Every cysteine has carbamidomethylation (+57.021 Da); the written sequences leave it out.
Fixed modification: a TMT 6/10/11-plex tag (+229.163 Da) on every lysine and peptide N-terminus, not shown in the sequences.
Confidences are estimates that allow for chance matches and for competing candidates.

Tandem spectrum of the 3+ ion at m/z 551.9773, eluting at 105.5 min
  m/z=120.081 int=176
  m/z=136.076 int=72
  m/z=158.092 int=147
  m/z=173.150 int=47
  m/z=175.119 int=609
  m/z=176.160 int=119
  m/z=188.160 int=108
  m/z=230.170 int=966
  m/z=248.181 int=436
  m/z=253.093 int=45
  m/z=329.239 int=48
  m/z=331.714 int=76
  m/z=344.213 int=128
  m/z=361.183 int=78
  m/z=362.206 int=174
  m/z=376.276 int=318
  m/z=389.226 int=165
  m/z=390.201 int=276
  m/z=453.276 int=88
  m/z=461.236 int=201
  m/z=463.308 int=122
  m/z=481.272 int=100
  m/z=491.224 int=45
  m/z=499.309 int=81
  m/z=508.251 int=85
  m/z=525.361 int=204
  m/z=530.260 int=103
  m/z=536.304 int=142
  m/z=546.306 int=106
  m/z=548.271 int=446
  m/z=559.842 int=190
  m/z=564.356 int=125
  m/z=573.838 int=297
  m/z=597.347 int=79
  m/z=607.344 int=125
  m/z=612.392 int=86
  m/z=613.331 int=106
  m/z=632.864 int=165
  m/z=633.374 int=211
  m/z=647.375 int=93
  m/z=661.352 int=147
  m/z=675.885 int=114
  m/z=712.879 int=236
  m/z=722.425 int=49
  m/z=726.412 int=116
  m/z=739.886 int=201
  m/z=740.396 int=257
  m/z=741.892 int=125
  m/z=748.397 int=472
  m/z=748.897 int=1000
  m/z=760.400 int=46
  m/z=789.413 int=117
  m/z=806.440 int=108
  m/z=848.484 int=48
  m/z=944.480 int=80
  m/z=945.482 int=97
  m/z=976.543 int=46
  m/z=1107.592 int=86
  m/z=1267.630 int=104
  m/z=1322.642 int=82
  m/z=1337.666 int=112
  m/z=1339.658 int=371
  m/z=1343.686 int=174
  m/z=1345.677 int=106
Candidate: CASLQKFGER (tentative, 60%); or CASIQKFGER (doubtful, 35%)
The sequence fits with Ile and with Leu.
Observed mass: 1652.910 Da
Interpreted peaks under the best match: 120.081 = imm F; 158.092 = y1-NH3; 175.119 = y1; 230.170 = cleaved tag; 361.183 = y3; 362.206 = a1; 390.201 = b1; 461.236 = b2; 491.224 = y4-NH3; 508.251 = y4; 530.260 = b3-H2O; 546.306 = precursor-NH3+++; 548.271 = b3; 573.838 = b6++; 597.347 = y8++; 632.864 = y9++; 647.375 = b7++; 661.352 = b4; 675.885 = b8++; 789.413 = b5; 848.484 = y5-NH3; 976.543 = y6-NH3

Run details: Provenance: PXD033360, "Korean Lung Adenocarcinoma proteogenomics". Derived from Homo sapiens. The sample: material: lung tissue; clinical group: never-smoker lung adenocarcinoma without EGFR or ALK alteration; extract: tryptic peptides, high-pH reversed-phase fraction, global proteome; fraction: 10. Enzyme used for proteolysis: trypsin. The instrument was Q Exactive, and the fragmentation method was HCD.